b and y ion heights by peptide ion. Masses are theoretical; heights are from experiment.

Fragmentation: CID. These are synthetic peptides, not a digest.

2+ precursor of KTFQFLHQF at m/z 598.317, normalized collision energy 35
230.15	2	b(2)
294.14	17	y(2)
377.22	2	b(3)
431.20	17	y(3)
451.75	14	b(7)^2
483.75	2	y(7)^2
505.28	2	b(4)
515.78	100	b(8)^2
534.27	2	y(8)^2
544.29	8	y(4)
652.35	4	b(5)
691.36	9	y(5)
765.43	15	b(6)
819.41	4	y(6)
902.49	49	b(7)
966.48	12	y(7)
1030.55	2	b(8)
1067.53	20	y(8)

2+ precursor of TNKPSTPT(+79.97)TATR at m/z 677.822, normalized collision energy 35
216.10	2	b(2)
276.17	1	y(2)
344.19	4	b(3)
347.20	2	y(3)
441.25	1	b(4)
448.25	5	y(4)
528.28	1	b(5)
570.28	10	y(10)^2
590.77	1	b(11)^2
627.30	1	y(11)^2
629.27	100	y(5)
629.33	47	b(6)
726.38	4	b(7)
827.37	1	y(7)
907.39	1	b(8)
914.40	8	y(8)
1008.44	2	b(9)
1011.45	22	y(9)

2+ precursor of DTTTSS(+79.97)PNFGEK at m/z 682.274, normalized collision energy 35
217.08	2	b(2)
276.16	1	y(2)
318.13	2	b(3)
333.18	18	y(3)
419.18	7	b(4)
473.19	2	y(8)^2
480.25	8	y(4)
506.21	5	b(5)
523.71	4	y(9)^2
574.24	67	y(10)^2
594.29	2	y(5)
624.76	100	y(11)^2
673.21	33	b(6)
691.34	24	y(6)
858.34	29	y(7)
884.30	2	b(8)
945.37	36	y(8)
1031.37	7	b(9)
1046.42	15	y(9)
1088.39	2	b(10)
1147.47	5	y(10)
1217.44	6	b(11)

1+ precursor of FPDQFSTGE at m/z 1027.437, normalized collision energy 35
306.13	2	y(3)
360.16	4	b(3)
393.16	11	y(4)
488.21	64	b(4)
540.23	23	y(5)
635.28	100	b(5)
668.29	30	y(6)
722.31	43	b(6)
783.32	8	y(7)
823.36	35	b(7)
880.38	78	b(8)

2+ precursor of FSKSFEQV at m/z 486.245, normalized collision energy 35
225.62	5	b(4)^2
235.11	15	b(2)
246.14	11	y(2)
299.16	3	b(5)^2
363.20	15	b(3)
369.20	89	y(6)^2
375.19	5	y(3)
412.71	5	y(7)^2
427.71	100	b(7)^2
450.23	48	b(4)
522.26	2	y(4)
597.30	10	b(5)
609.29	7	y(5)
726.35	30	b(6)
737.38	21	y(6)
824.41	7	y(7)
854.40	36	b(7)

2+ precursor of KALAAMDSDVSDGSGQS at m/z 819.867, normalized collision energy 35
291.13	2	y(3)
313.22	4	b(3)
378.16	2	y(4)
384.26	6	b(4)
435.18	7	y(5)
455.30	10	b(5)
545.27	1	b(11)^2
550.21	11	y(6)
586.34	17	b(6)
602.78	4	b(12)^2
631.29	6	b(13)^2
637.24	34	y(7)
674.81	10	b(14)^2
701.37	26	b(7)
703.32	7	b(15)^2
736.31	9	y(8)
767.35	100	b(16)^2
788.40	23	b(8)
851.34	5	y(9)
903.42	11	b(9)
938.37	9	y(10)
1002.49	67	b(10)
1053.40	12	y(11)
1089.52	27	b(11)
1184.44	10	y(12)
1204.55	23	b(12)
1255.47	7	y(13)
1261.57	8	b(13)
1326.51	7	y(14)
1348.60	23	b(14)
1405.63	9	b(15)
1439.60	2	y(15)

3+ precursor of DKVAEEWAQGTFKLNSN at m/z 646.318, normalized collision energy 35
220.09	7	y(2)
244.13	7	b(2)
334.14	5	y(3)
343.20	7	b(3)
412.22	5	y(7)^2
414.23	11	b(4)
429.70	9	b(7)^2
440.73	5	y(8)^2
447.22	5	y(4)
465.22	23	b(8)^2
504.76	16	y(9)^2
529.25	39	b(9)^2
540.28	9	y(10)^2
543.28	20	b(5)
557.76	18	b(10)^2
575.31	25	y(5)
608.29	30	b(11)^2
633.32	9	y(11)^2
672.32	23	b(6)
681.82	9	b(12)^2
697.84	16	y(12)^2
722.38	39	y(6)
745.87	18	b(13)^2
762.36	11	y(13)^2
797.88	7	y(14)^2
802.41	34	b(14)^2
823.43	16	y(7)
847.41	11	y(15)^2
858.40	23	b(7)
859.43	80	b(15)^2
880.45	36	y(8)
902.95	100	b(16)^2
911.46	5	y(16)^2
929.44	34	b(8)
1008.51	5	y(9)
1057.49	16	b(9)
1114.52	2	b(10)

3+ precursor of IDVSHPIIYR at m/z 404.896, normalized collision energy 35
175.12	2	y(1)
229.12	19	b(2)
325.17	2	b(6)^2
328.19	11	b(3)
331.21	12	y(5)^2
338.18	1	y(2)
381.71	1	b(7)^2
399.73	14	y(6)^2
443.25	13	y(7)^2
451.27	1	y(3)
492.78	100	y(8)^2
550.30	71	y(9)^2
552.28	3	b(5)
661.40	3	y(5)

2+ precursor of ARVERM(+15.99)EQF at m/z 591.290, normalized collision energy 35
228.15	9	b(2)
294.14	5	y(2)
306.68	5	b(5)^2
327.21	3	b(3)
380.20	8	b(6)^2
428.19	3	y(6)^2
444.72	100	b(7)^2
456.26	45	b(4)
508.75	49	b(8)^2
555.77	3	y(8)^2
570.22	23	y(4)
612.36	9	b(5)
726.32	25	y(5)
855.37	5	y(6)
888.44	3	b(7)
954.43	15	y(7)